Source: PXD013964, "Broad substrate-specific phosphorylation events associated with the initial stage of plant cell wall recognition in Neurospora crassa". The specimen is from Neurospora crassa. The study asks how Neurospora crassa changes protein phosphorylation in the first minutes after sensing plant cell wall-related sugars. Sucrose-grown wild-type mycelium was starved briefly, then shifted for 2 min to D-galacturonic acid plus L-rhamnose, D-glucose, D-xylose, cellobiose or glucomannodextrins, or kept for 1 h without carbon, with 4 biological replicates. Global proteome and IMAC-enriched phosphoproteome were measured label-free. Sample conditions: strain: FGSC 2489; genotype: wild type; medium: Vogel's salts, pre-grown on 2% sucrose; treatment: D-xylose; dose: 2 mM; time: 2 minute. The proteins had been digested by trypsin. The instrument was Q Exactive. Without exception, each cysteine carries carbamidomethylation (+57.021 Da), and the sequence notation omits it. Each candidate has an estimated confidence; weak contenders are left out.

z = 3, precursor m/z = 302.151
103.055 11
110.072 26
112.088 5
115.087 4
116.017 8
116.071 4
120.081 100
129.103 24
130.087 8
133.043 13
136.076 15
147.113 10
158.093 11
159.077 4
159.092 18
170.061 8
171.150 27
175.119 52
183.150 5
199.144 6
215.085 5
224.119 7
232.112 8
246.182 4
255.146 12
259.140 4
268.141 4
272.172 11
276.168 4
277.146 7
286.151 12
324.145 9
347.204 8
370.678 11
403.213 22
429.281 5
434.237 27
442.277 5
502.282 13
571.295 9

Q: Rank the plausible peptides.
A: FWHSATR
Posterior probability: 0.99
Not ruled out: none found

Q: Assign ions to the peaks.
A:
120.081 Imm-F
175.119 y1+
434.237 y4+
110.072 Imm-H
159.092 Imm-W
286.151 y5++
370.678 y6-NH3++
158.093 y1-NH3+
571.295 y5+
324.145 WH internal
347.204 y3+
277.146 y5-H2O++
112.088 Imm-R-NH3
259.140 y2-NH3+
159.077 SA internal
276.168 y2+

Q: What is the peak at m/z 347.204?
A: That's y3+ at m/z 347.204, in other words the last 3 residues (ATR), charge 1+.

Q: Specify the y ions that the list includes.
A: y1, y2, y3, y4 and y5.

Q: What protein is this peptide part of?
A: Protein RER1 (NCU06447, Q7RYX0), residues 122 to 128.